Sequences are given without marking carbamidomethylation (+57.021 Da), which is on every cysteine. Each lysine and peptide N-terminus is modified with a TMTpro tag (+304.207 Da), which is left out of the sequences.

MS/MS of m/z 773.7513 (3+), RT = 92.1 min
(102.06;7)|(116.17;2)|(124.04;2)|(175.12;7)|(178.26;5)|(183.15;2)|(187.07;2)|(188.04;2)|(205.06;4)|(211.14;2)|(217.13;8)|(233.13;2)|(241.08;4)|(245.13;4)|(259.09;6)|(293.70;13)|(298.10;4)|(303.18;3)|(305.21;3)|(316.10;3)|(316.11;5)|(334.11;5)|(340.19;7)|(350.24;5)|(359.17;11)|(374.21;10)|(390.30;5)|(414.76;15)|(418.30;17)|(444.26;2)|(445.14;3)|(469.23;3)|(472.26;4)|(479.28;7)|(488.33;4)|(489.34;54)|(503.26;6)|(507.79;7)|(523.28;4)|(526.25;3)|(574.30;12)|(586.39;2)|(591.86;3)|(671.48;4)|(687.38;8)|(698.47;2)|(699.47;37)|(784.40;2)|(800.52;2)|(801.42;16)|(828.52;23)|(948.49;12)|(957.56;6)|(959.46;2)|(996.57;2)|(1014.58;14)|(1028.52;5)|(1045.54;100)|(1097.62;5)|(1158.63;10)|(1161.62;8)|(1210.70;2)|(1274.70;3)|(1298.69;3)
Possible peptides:
1. IAPLEEGM(ox)LPFNLAEAQR: 0.99
Share of listed intensity explained: 86% | Protein match: Electrogenic aspartate/glutamate antiporter SLC25A13, mitochondrial (Slc25a13, Q9QXX4) | Location: 293-310 | Order not fixed by the main ion series: none
Fragment assignments: {"102.06": "imm(E)", "175.12": "y(1)", "183.15": "internal-PL-CO", "187.07": "internal-EG", "205.06": "internal-GM(ox)", "211.14": "internal-PL", "217.13": "internal-PF-CO", "241.08": "internal-EE-H2O", "245.13": "internal-PF", "259.09": "internal-EE", "298.10": "internal-EEG-H2O", "303.18": "y(2)", "305.21": "tag ion", "316.10": "internal-EGM(ox)-H2O", "316.11": "internal-EEG", "334.11": "internal-EGM(ox)", "340.19": "internal-PLE", "359.17": "internal-PFN", "374.21": "y(3)", "390.30": "a(1)", "418.30": "b(1)", "469.23": "internal-PLEE", "472.26": "internal-LPFN", "489.34": "b(2)", "503.26": "y(4)", "523.28": "y(9)^2+", "526.25": "internal-PLEEG", "574.30": "y(5)", "586.39": "b(3)", "671.48": "a(4)", "687.38": "y(6)", "699.47": "b(4)", "784.40": "y(7)-NH3", "800.52": "a(5)", "801.42": "y(7)", "828.52": "b(5)", "948.49": "y(8)", "957.56": "b(6)", "996.57": "b(7)-H2O", "1014.58": "b(7)", "1028.52": "y(9)-NH3", "1045.54": "y(9)", "1097.62": "b(8)-CH4SO", "1158.63": "y(10)", "1161.62": "b(8)", "1210.70": "b(9)-CH4SO", "1274.70": "b(9)", "1298.69": "y(12)-CH4SO"}

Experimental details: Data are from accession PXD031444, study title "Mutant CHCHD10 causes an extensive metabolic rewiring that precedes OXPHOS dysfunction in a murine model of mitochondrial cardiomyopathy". Taxon: Mus musculus. Experimental condition: material: heart. Protease used: trypsin. Mass spectrometer: Orbitrap Fusion Lumos. Fragmentation method: HCD.